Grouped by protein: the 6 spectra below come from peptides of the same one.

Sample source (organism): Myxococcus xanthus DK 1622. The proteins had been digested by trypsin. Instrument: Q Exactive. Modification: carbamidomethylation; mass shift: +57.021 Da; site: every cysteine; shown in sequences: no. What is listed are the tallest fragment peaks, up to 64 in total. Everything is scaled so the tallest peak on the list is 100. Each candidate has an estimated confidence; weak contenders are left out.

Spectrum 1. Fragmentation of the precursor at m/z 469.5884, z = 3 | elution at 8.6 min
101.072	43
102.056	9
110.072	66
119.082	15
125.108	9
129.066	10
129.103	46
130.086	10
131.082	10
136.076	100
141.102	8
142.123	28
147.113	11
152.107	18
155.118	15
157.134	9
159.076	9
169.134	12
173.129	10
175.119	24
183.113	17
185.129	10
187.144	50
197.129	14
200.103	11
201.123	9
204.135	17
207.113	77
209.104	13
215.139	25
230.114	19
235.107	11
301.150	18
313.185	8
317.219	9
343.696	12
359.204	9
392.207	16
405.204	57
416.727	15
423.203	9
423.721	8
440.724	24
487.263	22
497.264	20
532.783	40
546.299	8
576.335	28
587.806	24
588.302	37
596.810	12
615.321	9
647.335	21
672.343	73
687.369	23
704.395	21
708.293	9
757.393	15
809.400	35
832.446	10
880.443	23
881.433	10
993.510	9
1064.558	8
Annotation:
175.119,y1 +R
359.204,y3 +SP
487.263,y5 +GA
615.321,y6 +Q
672.343,y7 +G
809.400,y8 +H
405.204,y8++
880.443,y9 +A
440.724,y9++
497.264,y10++ +L
1064.558,y11 +A
532.783,y11++
596.810,y12++ +Q
647.335,y13++ +T
215.139,b2 +LT
207.113,y4-NH3++
587.806,y12-H2O++
588.302,y12-NH3++
197.129,b2-H2O
187.144,a2
129.066,int GA
131.082,int AS-CO
157.134,int AL-CO
159.076,int AS
185.129,int AL
200.103,int QA
209.104,int AH
230.114,int TQ
301.150,int TQA
313.185,int QAL
101.072,immonium Q
110.072,immonium H
Ranking: {"LTQALAHGQGASPR": "99%"}

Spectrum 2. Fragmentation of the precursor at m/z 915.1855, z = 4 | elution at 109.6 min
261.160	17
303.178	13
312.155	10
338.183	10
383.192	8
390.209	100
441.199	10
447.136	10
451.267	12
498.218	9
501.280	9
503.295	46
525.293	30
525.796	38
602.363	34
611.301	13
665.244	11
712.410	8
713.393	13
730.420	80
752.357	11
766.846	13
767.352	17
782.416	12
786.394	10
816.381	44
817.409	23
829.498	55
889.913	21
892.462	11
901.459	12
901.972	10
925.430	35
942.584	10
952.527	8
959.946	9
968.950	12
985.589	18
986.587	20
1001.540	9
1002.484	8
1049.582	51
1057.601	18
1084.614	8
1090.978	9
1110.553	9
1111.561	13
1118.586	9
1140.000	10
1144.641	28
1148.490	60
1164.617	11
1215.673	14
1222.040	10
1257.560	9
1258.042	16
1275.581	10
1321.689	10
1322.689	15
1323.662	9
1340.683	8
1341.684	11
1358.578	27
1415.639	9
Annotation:
303.178,y2 +QR
390.209,y3 +S
503.295,y4 +L
602.363,y5 +V
730.420,y6 +Q
829.498,y7 +V
942.584,y8 +L
1057.601,y9 +D
1144.641,y10 +S
1215.673,y11 +A
1275.581,b12
766.846,b14++ +WA
816.381,b15++ +V
889.913,b16++ +F
925.430,b17++ +A
968.950,b18++ +S
1090.978,b20++ +ED
1148.490,b21++ +D
1222.040,b22++ +F
1257.560,b23++ +A
1358.578,b25++ +SD
712.410,y6-H2O
713.393,y6-NH3
383.192,b4-H2O
959.946,b18-H2O++
1140.000,b21-NH3++
447.136,int SEDD
767.352,b14++ 13C
Ranking: {"AVTEEAHSANQHWAVFASEDDFASDLVQVLSQR": "99%"}

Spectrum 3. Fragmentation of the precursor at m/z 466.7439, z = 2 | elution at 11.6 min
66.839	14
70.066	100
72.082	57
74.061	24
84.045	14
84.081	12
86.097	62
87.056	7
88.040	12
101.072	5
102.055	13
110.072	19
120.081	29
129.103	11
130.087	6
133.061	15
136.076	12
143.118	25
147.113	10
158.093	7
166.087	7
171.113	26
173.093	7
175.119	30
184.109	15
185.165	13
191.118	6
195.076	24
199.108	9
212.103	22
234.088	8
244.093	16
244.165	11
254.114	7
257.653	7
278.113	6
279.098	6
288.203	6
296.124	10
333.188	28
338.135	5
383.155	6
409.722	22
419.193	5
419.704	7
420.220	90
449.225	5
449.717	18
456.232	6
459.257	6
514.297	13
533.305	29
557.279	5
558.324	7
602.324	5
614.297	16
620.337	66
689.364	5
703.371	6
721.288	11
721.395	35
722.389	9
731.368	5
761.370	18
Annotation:
175.119,y1 +R
333.188,y3 +GT
420.220,y4 +S
533.305,y5 +L
620.337,y6 +S
409.722,y8++ +PT
212.103,b2 +NP
158.093,y1-NH3
602.324,y6-H2O
703.371,y7-H2O
195.076,b2-NH3
296.124,b3-NH3
383.155,b4-NH3
87.056,a1
184.109,a2
171.113,int PT-CO
199.108,int PT
70.066,immonium P
74.061,immonium T
86.097,immonium L/I
Ranking: {"NPTSLSGTR": "99%"}

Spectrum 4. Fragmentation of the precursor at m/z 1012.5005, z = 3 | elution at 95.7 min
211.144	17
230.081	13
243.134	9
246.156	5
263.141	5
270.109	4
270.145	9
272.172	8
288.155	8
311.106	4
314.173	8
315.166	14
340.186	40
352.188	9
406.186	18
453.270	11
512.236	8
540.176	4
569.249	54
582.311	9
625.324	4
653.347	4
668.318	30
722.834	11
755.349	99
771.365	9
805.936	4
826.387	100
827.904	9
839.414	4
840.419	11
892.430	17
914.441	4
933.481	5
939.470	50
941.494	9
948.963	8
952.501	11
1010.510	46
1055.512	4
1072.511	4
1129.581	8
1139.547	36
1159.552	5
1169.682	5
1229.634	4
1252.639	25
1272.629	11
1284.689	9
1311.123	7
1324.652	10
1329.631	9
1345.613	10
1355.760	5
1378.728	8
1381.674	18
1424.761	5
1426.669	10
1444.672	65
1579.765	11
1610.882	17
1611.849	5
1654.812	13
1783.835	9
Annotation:
246.156,y2 +AR
406.186,y3 +C
569.249,y4 +Y
668.318,y5 +V
755.349,y6 +S
826.387,y7 +A
939.470,y8 +L
1010.510,y9 +A
1139.547,y10 +E
1252.639,y11 +L
1381.674,y12 +E
914.441,b9
1072.511,b11 +GT
1159.552,b12 +S
1272.629,b13 +L
1329.631,b14 +G
1444.672,b15 +D
722.834,b15++
771.365,b16++ +P
1654.812,b17 +I
827.904,b17++
1783.835,b18 +E
892.430,b18++
948.963,b19++ +L
1426.669,b15-H2O
211.144,int PI
243.134,int IE
263.141,int YV
270.109,int GDP
314.173,int LEA
340.186,int PIE
453.270,int PIEL
582.311,int PIELE
653.347,int PIELEA
Ranking: {"VGYVEAHGTGTSLGDPIELEALASVYCAR": "99%"}

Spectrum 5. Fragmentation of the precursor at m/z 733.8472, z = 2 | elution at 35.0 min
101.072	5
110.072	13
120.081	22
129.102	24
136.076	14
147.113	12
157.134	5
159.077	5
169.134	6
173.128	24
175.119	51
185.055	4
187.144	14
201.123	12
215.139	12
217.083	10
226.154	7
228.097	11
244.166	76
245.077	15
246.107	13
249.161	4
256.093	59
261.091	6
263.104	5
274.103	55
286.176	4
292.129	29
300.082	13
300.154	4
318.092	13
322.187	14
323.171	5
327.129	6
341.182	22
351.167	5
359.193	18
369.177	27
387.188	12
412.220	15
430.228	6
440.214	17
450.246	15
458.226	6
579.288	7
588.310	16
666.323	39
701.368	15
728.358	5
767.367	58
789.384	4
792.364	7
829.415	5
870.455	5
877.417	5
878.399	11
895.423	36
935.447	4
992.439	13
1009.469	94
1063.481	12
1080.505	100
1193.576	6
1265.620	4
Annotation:
175.119,y1 +R
322.187,y2 +F
450.246,y3 +Q
579.288,y4 +E
666.323,y5 +S
767.367,y6 +T
895.423,y7 +Q
1009.469,y8 +N
1080.505,y9 +A
274.103,b3 +DGT
387.188,b4 +L
458.226,b5 +A
877.417,y7-H2O
878.399,y7-NH3
992.439,y8-NH3
1063.481,y9-NH3
256.093,b3-H2O
369.177,b4-H2O
440.214,b5-H2O
246.107,a3
359.193,a4
430.228,a5
159.077,int GT
187.144,int TL-CO
215.139,int TL
217.083,int SE
286.176,int TLA
101.072,immonium Q
120.081,immonium F
Ranking: {"DGTLANQTSEQFR": "99%"}

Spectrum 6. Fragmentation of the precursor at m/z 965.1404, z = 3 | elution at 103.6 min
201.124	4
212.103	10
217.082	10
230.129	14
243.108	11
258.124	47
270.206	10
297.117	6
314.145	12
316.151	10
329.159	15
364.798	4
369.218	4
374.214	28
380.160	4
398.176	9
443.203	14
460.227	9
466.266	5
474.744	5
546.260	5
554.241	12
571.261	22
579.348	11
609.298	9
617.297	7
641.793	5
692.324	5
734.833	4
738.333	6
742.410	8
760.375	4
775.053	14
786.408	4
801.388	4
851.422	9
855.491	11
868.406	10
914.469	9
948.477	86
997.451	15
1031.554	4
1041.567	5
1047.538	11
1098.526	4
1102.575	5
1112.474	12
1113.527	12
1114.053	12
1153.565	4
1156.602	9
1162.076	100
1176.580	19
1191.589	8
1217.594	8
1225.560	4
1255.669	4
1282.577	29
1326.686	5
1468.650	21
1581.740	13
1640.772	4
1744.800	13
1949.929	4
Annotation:
374.214,y4
546.260,y6 +GD
617.297,y7 +A
868.406,y10 +GGH
997.451,y11 +E
1112.474,y12 +D
1225.560,y13 +L
1282.577,y14 +G
641.793,y14++
1468.650,y15 +W
734.833,y15++
1581.740,y16 +L
1744.800,y17 +Y
1162.076,y23++
258.124,b2 +AW
329.159,b3 +A
443.203,b4 +N
571.261,b5 +Q
1153.565,y23-NH3++
1217.594,y24-NH3++
554.241,b5-NH3
230.129,a2
243.108,int NQ
314.145,int ANQ
466.266,int PPTGL
579.348,int PPTGLL
Ranking: {"AWANQPPTGLLYLWGLDEGGHAGDAGAR": "99%"}
Probably co-isolated: TDVYNVPIHGPPSDLIEVPLESFAER, 3+, precursor 965.49. Ions: b2 217.082, b3 316.151, y5 609.298, b6 692.324, y7 851.422, y8 948.477

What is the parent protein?
Polyketide synthase type I (MXAN_4298, Q1D4F0).